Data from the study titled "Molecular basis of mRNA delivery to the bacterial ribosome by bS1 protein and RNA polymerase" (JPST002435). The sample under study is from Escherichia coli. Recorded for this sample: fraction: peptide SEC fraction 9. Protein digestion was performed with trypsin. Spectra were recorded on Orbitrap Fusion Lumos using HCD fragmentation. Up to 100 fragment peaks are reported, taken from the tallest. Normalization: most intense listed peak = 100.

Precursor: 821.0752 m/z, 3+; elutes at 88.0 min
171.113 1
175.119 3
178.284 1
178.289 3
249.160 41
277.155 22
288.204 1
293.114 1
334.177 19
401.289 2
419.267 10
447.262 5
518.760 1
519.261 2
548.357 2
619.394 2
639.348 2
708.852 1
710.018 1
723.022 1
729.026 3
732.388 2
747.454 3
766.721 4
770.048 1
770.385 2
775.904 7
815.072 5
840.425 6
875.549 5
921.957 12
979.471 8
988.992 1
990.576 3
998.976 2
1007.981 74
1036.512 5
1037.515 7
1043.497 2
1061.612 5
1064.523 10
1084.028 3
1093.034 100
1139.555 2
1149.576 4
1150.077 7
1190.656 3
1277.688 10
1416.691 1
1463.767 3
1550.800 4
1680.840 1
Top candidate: YLGIGDYESWSEADKQAFLIR
Estimated confidence: 0.99
Chemical formula: C113H165N27O35; Mass error: +3.1 ppm; Explained intensity: 92%; Backbone bonds with an ion: 20 of 20; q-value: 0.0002; From protein: Phosphoenolpyruvate carboxylase (ppc, Q8X743); Location: 412-432; Protein's organism: Escherichia coli; Observed mass: 2460.204 Da
Assigned peaks: LG internal (171.113) | y1 (175.119) | a2 (249.160) | b2 (277.155) | y2 (288.204) | YE internal (293.114) | b3 (334.177) | y3 (401.289) | a4 (419.267) | b4 (447.262) | y4 (548.357) | y5 (619.394) | y11++ (639.348) | y18+++ (710.018) | y19+++ (729.026) | y12++ (732.388) | y6 (747.454) | y20+++ (766.721) | y13++ (775.904) | precursor-H2O+++ (815.072) | y14++ (840.425) | y7 (875.549) | y15++ (921.957) | y16++ (979.471) | y8 (990.576) | y17-H2O++ (998.976) | y17++ (1007.981) | y9 (1061.612) | y18++ (1064.523) | y19-H2O++ (1084.028) | y19++ (1093.034) | y20++ (1149.576) | y20++ M+1 (1150.077) | y10 (1190.656) | y11 (1277.688) | y12 (1463.767) | y13 (1550.800)